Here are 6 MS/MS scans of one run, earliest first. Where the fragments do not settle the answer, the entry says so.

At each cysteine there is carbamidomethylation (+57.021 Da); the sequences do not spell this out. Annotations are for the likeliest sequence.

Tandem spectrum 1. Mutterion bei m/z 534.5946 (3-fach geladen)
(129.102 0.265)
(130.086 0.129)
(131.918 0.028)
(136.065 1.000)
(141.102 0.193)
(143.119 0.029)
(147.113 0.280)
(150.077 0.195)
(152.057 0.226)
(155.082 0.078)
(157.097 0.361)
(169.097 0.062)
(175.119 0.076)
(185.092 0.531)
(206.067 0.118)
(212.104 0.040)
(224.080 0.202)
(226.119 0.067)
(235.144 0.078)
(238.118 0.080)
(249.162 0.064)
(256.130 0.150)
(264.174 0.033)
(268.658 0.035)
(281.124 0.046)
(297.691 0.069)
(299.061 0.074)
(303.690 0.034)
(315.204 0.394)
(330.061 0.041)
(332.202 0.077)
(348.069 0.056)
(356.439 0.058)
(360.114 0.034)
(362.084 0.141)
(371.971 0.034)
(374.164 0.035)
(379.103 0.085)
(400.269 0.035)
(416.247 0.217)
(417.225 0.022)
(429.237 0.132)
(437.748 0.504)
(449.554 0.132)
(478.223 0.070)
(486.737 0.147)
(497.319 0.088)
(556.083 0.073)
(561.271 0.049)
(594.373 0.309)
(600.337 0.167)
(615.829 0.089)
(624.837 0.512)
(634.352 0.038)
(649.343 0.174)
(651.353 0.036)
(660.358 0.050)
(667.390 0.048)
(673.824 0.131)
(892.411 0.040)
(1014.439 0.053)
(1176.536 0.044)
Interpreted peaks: 129.102: y(1)-H2O, 130.086: y(1)-NH3, 147.113: y(1), 157.097: a(2), 185.092: b(2), 226.119: internal-APG, 238.118: b(3)-H2O, 256.130: b(3), 315.204: y(3), 416.247: y(4), 449.554: y(13)(3+), 561.271: y(10)(2+), 600.337: y(6), 624.837: y(13)-H3PO4(2+), 660.358: y(14)-H3PO4(2+), 673.824: y(13)(2+)
Top hit: SPAPGAPTRS(ph)PSTPAK
Reliability: fair, 75%
Competing matches: SPAPGAPT(ph)RSPSTPAK (speculative, 10%)
Observed mass: 1600.762 Da

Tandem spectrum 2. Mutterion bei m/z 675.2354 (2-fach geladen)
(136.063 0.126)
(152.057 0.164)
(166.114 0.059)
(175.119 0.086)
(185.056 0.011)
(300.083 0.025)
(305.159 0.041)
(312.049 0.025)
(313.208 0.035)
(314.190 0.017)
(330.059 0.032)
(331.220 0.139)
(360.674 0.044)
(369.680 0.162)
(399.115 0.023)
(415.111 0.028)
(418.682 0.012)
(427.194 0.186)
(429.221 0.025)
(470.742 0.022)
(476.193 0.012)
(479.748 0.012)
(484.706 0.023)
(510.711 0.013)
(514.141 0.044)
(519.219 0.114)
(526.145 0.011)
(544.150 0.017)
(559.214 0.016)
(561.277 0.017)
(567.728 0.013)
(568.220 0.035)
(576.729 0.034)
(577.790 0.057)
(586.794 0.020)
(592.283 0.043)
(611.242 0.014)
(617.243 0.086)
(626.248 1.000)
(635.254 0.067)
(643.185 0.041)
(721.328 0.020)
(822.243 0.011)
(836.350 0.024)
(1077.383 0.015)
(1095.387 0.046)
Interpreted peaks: 175.119: y(1), 313.208: y(2)-H2O, 314.190: y(2)-NH3, 331.220: y(2), 360.674: y(5)-H2O(2+), 369.680: y(5)(2+), 399.115: b(4)-H3PO4, 418.682: y(6)-NH3(2+), 427.194: y(6)(2+), 429.221: y(3)-NH3, 476.193: y(7)-NH3(2+), 484.706: y(7)(2+), 514.141: b(5)-H3PO4, 519.219: y(8)-H3PO4(2+), 576.729: y(9)-H3PO4(2+), 592.283: y(4)-NH3, 626.248: precursor-H3PO4(2+), 643.185: b(6)-H3PO4, 721.328: y(5)-NH3, 836.350: y(6)-NH3, 1077.383: b(9)-H3PO4
Top hit: (ac)-GDS(ph)DDEYDRR
Reliability: firm, 99%
Modified residues: acetylation on the N-terminus and phosphorylation on S3; Mass error: -0.5 ppm; Observed mass: 1348.456 Da

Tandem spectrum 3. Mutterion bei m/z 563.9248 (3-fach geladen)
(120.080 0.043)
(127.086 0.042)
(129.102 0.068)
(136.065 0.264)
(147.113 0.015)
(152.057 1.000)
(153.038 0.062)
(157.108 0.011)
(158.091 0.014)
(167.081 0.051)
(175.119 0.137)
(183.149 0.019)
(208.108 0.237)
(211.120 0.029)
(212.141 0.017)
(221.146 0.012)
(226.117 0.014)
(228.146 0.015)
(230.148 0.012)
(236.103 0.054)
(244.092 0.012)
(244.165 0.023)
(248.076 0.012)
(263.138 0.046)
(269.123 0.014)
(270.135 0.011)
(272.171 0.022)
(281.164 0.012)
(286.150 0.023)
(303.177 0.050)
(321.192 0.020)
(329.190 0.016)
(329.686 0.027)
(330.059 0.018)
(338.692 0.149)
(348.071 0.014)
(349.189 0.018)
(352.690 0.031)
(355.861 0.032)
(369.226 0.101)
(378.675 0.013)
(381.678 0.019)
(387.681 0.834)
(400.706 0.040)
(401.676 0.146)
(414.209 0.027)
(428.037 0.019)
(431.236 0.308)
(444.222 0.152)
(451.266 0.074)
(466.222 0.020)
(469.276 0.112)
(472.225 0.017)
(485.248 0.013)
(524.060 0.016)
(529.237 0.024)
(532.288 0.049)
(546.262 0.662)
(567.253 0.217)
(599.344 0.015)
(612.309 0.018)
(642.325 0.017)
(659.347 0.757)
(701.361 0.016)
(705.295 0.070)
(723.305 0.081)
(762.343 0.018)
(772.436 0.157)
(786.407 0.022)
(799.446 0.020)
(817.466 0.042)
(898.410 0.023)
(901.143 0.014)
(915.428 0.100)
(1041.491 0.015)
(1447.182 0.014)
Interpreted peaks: 157.108: y(1)-H2O, 158.091: y(1)-NH3, 175.119: y(1), 212.141: b(2)-H2O, 230.148: b(2), 286.150: y(2)-NH3, 303.177: y(2), 414.209: y(3)-NH3, 431.236: y(3), 469.276: b(5)-H3PO4, 529.237: y(4)-NH3, 546.262: y(4), 567.253: b(5), 642.325: y(5)-NH3, 659.347: y(5), 723.305: b(7)-H3PO4, 772.436: y(6)
Top hit: KTS(ph)AVSS(ph)PLLDQQR
Reliability: fair, 65%
Competing matches: KTS(ph)AVS(ph)SPLLDQQR (speculative, 20%); KT(ph)SAVSS(ph)PLLDQQR (speculative, 5%)
Observed mass: 1688.753 Da

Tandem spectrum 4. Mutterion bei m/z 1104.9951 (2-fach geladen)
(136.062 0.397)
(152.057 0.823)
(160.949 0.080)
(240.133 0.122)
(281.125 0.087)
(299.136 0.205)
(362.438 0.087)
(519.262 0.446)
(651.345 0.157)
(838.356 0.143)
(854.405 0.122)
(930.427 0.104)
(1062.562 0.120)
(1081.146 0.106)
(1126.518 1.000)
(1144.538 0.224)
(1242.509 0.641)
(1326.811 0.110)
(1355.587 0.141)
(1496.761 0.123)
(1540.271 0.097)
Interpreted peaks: 240.133: internal-PAA, 299.136: b(4)-H2O, 519.262: y(5), 854.405: b(10), 1144.538: y(12)-H3PO4, 1242.509: y(12), 1355.587: y(13), 1496.761: y(16)-H3PO4
Top hit: AASSPSNPAALPVASDSS(ph)PMGSK
Reliability: tentative, 40%
Competing matches: AASSPSNPAALPVAS(ph)DSSPMGSK (speculative, 10%); AASSPSNPAALPVASDS(ph)SPMGSK (speculative, 10%)
Observed mass: 2207.976 Da

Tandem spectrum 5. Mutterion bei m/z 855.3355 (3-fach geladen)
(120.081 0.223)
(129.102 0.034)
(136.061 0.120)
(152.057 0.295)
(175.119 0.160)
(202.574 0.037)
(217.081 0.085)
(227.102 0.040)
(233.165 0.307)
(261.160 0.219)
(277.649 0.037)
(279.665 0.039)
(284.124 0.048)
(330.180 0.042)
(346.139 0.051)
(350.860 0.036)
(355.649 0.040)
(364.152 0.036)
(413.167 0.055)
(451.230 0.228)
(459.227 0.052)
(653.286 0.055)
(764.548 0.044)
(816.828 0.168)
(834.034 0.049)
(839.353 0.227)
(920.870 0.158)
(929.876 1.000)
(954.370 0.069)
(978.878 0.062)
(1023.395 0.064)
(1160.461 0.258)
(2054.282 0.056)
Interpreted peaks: 120.081: Imm-F, 175.119: y(1), 217.081: internal-SE, 227.102: internal-PE, 233.165: a(2), 261.160: b(2), 284.124: internal-PEG, 330.180: b(3)-H2O, 346.139: internal-FSE-H2O, 364.152: internal-FSE, 413.167: internal-PEGE, 451.230: y(3), 459.227: b(4)-H2O, 653.286: y(5), 816.828: y(15)-H3PO4(2+), 839.353: y(7), 929.876: y(17)-H3PO4(2+), 1023.395: y(9)-H3PO4, 1160.461: y(10)-H3PO4
Top hit: IFSEMPEGESAQHS(ph)DGESDFER
Reliability: good, 90%
Modified residues: phosphorylation on S14; Mass error: +0.0 ppm; Observed mass: 2562.985 Da

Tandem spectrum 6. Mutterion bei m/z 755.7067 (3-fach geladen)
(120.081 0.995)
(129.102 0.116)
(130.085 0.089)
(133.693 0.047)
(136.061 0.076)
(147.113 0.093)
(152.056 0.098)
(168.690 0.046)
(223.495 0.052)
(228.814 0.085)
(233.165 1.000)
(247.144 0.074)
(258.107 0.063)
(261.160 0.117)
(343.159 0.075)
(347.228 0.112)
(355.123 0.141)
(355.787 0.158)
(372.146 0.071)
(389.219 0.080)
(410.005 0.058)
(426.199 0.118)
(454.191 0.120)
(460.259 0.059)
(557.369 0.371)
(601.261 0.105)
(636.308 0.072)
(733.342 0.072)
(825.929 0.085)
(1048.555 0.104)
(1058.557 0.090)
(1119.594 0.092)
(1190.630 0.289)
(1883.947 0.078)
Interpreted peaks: 120.081: Imm-F, 129.102: y(1)-H2O, 130.085: y(1)-NH3, 147.113: y(1), 233.165: a(2), 247.144: internal-VF, 258.107: internal-QE, 261.160: b(2), 347.228: y(3), 389.219: b(3), 460.259: internal-NVFV, 557.369: y(5), 1048.555: b(9), 1119.594: b(10), 1190.630: y(12)-H3PO4
Top hit: FIQENVFVAANHNGS(ph)PLSIK
Reliability: good, 90%
Modified residues: phosphorylation on S15; Mass error: -0.4 ppm; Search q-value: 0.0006; Observed mass: 2264.098 Da

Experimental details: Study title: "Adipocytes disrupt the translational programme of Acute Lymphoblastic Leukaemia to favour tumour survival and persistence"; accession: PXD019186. The sample was taken from Homo sapiens. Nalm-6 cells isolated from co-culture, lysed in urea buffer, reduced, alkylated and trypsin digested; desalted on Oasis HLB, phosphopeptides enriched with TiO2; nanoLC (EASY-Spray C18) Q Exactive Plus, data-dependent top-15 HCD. Peptides were produced with trypsin as the protease.